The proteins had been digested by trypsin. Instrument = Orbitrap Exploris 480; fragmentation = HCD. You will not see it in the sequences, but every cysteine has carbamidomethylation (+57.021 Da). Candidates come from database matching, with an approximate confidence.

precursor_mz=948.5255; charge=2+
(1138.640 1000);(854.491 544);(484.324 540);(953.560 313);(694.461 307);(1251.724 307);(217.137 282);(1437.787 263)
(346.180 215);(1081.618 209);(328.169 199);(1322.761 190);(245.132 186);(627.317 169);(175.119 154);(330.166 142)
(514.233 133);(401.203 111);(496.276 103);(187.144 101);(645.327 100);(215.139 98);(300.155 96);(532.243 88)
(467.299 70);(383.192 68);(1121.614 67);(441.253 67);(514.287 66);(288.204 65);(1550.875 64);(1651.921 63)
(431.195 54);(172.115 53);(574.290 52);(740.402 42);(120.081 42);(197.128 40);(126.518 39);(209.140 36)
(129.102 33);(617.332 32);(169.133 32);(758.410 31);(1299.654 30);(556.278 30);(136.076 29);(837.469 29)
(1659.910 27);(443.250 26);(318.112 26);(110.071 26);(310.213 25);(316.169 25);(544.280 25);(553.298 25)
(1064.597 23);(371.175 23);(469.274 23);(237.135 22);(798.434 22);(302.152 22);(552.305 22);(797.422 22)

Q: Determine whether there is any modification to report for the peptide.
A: No, nothing to report.

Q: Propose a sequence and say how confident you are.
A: MITIDALGQVCPIPVIR [high, 99%]

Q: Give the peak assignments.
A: 175.119 -> y(1), 288.204 -> y(2), 484.324 -> y(4), 694.461 -> y(6), 854.491 -> y(7), 953.560 -> y(8), 1081.618 -> y(9), 1138.640 -> y(10), 1251.724 -> y(11), 1322.761 -> y(12), 1437.787 -> y(13), 1550.875 -> y(14), 1651.921 -> y(15), 245.132 -> b(2), 346.180 -> b(3), 574.290 -> b(5), 645.327 -> b(6), 758.410 -> b(7), 1299.654 -> b(12), 467.299 -> y(4)-NH3, 837.469 -> y(7)-NH3, 1064.597 -> y(9)-NH3, 1121.614 -> y(10)-NH3, 328.169 -> b(3)-H2O, 441.253 -> b(4)-H2O, 556.278 -> b(5)-H2O, 627.317 -> b(6)-H2O, 740.402 -> b(7)-H2O, 797.422 -> b(8)-H2O, 217.137 -> a(2), 617.332 -> a(6), 169.133 -> PV-CO internal, 187.144 -> IT-CO internal, 197.128 -> PV internal, 215.139 -> IT internal, 300.155 -> IDA internal, 310.213 -> IPV internal, 330.166 -> TID internal, 371.175 -> CPI internal, 401.203 -> TIDA internal, 443.250 -> ITID internal

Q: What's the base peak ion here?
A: Ion y(10) is the peak at m/z 1138.640: the last 10 residues (GQVCPIPVIR), charge 1+.

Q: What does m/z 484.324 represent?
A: For m/z 484.324, the assignment is y(4): the last 4 residues (PVIR), charge 1+.

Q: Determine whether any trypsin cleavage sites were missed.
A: None were missed.

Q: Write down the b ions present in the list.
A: b2, b3, b5, b6, b7 and b12.